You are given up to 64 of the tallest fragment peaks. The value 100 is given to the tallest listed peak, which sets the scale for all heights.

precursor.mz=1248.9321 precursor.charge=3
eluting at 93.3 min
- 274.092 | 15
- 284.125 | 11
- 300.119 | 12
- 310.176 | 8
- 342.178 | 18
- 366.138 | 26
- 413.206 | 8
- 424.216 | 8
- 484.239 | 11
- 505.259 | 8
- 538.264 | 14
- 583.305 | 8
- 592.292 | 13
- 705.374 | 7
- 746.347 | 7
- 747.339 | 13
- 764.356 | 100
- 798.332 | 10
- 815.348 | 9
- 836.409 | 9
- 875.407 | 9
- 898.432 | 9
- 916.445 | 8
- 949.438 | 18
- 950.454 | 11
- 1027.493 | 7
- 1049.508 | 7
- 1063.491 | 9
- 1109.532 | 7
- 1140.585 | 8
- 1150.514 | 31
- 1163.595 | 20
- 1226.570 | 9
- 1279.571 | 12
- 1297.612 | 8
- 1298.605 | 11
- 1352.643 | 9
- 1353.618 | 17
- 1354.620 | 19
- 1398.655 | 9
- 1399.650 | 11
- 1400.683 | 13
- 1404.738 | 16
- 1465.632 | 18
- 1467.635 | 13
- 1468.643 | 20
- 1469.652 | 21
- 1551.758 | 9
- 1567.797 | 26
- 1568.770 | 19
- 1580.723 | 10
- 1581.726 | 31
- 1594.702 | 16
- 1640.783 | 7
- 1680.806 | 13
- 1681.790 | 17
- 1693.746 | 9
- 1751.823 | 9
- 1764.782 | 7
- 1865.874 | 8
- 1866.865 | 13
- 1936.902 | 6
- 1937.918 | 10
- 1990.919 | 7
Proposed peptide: NQVSLTC(+57.02)LVK(+42.05)GFYPSDISVEWESNGQPENNYK
Estimated confidence: 35%
Alternative assignments: n/a
Observed mass: 3743.774 Da
Ion assignments:
mz,ion
764.356,y6+
1150.514,y10+
1465.632,y12+
949.438,y8+
342.178,b3+
1594.702,y13+
538.264,y4+
747.339,y6-NH3+
300.119,internal PSD
1279.571,y11+
1063.491,y9+
1693.746,y14+
1751.823,y30++
1551.758,y26++
1398.655,b24++
898.432,b8-H2O+
916.445,b8+
1140.585,b20++
413.206,internal PSDI
310.176,y2+
424.216,y3+
746.347,y6-H2O+

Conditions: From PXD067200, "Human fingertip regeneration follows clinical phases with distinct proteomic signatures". The sample was sourced from Homo sapiens. The sample: material: wound fluid; clinical group: fingertip amputation wound; treatment: silicone finger cap. Proteins were proteolysed with trypsin. MS used: Q Exactive HF.